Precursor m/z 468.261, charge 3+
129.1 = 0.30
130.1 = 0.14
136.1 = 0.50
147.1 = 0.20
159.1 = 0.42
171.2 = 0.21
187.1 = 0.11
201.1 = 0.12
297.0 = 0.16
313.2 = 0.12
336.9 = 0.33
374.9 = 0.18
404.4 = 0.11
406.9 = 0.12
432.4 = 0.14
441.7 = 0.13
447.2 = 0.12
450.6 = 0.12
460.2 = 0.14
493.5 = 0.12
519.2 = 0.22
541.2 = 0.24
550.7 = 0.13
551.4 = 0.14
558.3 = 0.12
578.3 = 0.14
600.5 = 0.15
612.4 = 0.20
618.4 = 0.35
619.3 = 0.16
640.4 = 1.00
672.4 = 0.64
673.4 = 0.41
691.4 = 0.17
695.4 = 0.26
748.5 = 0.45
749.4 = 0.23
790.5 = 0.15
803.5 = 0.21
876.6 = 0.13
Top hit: GTWSLEGNKLIGK
Probability correct: 0.80
Alternative assignments: NKEVFIPQDGKK, 0.05; anything else, 0.15
More than one peptide fits the precursor and some of the fragments.
Ion assignments (top candidate): 147.1 = y1 | 558.3 = y5 | 672.4 = y6 | 336.9 = y6^2 | 600.5 = b11^2 | 129.1 = y1-H2O | 187.1 = y2-NH3

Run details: The biological material was derived from Homo sapiens. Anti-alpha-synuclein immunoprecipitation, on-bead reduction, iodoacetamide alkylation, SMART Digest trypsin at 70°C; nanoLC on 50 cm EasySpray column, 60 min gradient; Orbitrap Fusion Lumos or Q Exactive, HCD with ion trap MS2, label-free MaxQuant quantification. Experimental condition: method: HCD, ion trap MS2, MaxQuant peak list partition of pooled runs; content: spectra pooled from all runs. The digestion used trypsin. MS2 resolution: low (0.5 m/z tolerance).